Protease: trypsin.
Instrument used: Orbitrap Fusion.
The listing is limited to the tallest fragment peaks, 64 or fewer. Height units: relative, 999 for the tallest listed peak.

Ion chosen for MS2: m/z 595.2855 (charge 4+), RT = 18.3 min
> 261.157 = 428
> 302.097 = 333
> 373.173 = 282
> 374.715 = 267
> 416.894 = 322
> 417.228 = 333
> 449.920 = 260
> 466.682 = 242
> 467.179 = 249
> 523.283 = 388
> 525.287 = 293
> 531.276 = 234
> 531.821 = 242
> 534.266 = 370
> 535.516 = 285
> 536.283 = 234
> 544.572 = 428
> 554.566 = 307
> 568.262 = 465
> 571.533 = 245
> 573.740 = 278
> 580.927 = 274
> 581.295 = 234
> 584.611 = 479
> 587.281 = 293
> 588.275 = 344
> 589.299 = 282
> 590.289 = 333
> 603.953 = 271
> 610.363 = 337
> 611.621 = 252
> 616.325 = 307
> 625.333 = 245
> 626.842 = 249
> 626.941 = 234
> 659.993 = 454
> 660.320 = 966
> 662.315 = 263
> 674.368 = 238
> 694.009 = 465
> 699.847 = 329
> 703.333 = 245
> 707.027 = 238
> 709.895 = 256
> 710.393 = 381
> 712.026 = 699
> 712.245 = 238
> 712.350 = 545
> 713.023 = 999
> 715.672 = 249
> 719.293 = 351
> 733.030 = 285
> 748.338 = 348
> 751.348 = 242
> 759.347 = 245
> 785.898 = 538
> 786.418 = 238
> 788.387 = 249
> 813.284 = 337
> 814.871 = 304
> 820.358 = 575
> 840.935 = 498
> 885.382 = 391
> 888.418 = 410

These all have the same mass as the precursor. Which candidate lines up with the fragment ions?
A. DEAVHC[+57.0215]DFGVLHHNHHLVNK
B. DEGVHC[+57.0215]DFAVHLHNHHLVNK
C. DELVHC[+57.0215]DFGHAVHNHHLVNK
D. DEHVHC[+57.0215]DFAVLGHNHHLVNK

Answer: B

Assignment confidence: confident
Marked peaks:
- 712.026: y18+++
- 840.935: y14++
- 659.993: y16+++
- 261.157: y2+
- 544.572: b14+++
- 710.393: y12++ 13C
- 534.266: y18++++
- 610.363: y5+
- 813.284: b7+
- 302.097: b3+
- 417.228: y10+++ 13C
- 416.894: y10+++
- 616.325: y10-NH3++
- 449.920: y11+++
- 709.895: y12++
- 759.347: b13++
- 674.368: y11++